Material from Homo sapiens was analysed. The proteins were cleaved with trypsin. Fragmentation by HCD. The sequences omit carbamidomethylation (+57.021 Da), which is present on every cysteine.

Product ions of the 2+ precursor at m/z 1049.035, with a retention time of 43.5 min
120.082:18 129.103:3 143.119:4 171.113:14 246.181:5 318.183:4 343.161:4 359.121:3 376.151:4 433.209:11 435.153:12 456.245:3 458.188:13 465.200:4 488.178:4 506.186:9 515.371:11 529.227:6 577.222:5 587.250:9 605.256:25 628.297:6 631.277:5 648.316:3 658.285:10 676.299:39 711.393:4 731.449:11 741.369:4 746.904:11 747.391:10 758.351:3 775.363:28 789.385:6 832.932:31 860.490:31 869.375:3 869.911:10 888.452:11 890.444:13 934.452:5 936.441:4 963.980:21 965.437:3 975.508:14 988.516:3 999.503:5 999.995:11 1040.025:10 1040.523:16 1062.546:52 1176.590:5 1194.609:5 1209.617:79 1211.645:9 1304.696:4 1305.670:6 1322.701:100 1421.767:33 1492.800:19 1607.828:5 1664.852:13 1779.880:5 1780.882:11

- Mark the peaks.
  y2 +VK at 246.181 | y4 +RI at 515.371 | y6 +SE at 731.449 | y7 +E at 860.490 | y8 +D at 975.508 | y9 +S at 1062.546 | y10 +F at 1209.617 | y11 +L at 1322.701 | y12 +V at 1421.767 | y12²⁺ at 711.393 | y13 +A at 1492.800 | y13²⁺ at 746.904 | y14 +D at 1607.828 | y15 +G at 1664.852 | y15²⁺ at 832.932 | y16 +D at 1779.880 | y16²⁺ at 890.444 | y17²⁺ +F at 963.980 | y18²⁺ +A at 999.503 | b2 +VA at 171.113 | b3 +F at 318.183 | b4 +D at 433.209 | b6 +GD at 605.256 | b7 +A at 676.299 | b8 +V at 775.363 | b9 +L at 888.452 | b16²⁺ at 869.911 | y1-H2O at 129.103 | y11-H2O at 1304.696 | y11-NH3 at 1305.670 | b6-H2O at 587.250 | b7-H2O at 658.285 | a2 at 143.119 | p-H2O²⁺ at 1040.025 | p-NH3²⁺ at 1040.523 | internal GDAV at 343.161 | internal DGDA at 359.121 | internal FDGD at 435.153 | immonium F at 120.082

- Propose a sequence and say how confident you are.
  {"VAFDGDAVLFSDESERIVK": "99%"}

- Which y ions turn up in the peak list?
  y2, y4, y6, y7, y8, y9, y10, y11, y12, y13, y14, y15, y16, y17 and y18.

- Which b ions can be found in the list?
  b2, b3, b4, b6, b7, b8, b9 and b16.